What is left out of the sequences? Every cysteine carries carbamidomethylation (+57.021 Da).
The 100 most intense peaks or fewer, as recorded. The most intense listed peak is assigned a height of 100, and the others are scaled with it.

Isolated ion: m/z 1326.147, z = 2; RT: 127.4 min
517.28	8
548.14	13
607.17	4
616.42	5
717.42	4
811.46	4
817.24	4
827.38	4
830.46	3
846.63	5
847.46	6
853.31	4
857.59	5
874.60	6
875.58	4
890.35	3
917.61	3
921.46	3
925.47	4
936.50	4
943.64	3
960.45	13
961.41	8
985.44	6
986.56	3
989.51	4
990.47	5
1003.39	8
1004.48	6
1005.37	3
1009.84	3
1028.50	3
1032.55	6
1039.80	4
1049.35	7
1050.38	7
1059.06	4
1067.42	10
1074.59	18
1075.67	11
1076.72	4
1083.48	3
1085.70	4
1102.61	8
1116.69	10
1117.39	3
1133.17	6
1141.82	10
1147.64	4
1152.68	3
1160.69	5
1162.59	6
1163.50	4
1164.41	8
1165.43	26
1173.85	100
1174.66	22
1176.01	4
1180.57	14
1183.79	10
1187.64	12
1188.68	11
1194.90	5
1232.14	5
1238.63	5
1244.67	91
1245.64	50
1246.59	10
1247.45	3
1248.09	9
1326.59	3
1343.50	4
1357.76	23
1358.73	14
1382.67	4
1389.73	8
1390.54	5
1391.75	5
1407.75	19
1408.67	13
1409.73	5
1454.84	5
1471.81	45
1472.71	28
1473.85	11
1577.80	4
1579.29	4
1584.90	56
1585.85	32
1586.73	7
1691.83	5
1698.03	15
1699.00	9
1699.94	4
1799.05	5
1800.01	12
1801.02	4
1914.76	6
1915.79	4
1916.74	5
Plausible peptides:
  ASM(+15.99)PGM(+15.99)MDTILNLGLNDQTVEGLAK [likely, 70%]
  ASM(+15.99)PGMM(+15.99)DTILNLGLNDQTVEGLAK [long shot, 15%]
  ASMPGM(+15.99)M(+15.99)DTILNLGLNDQTVEGLAK [long shot, 15%]
Precursor neutral mass: 2650.279 Da
Labelled peaks, assuming the first:
y5: 517.28
b6: 607.17
y6: 616.42
y7: 717.42
b8: 853.31
b9-H2O: 936.50
y9: 960.45
y9 isotope: 961.41
b10-H2O: 1049.35
b10: 1067.42
y10: 1074.59
y10 isotope: 1075.67
b11-H2O: 1162.59
y22++: 1173.85
b11: 1180.57
y11: 1187.64
y12: 1244.67
y12 isotope: 1245.64
y13: 1357.76
y13 isotope: 1358.73
b13-H2O: 1389.73
b13: 1407.75
b13 isotope: 1408.67
y14-NH3: 1454.84
y14: 1471.81
y14 isotope: 1472.71
b15: 1577.80
y15: 1584.90
y15 isotope: 1585.85
b16: 1691.83
y16: 1698.03
y16 isotope: 1699.00
y17: 1799.05

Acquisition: Proteins were subjected to digestion with trypsin. Fragmentation was carried out by CID. Fragments were measured at unit resolution, so match them within 0.5 m/z.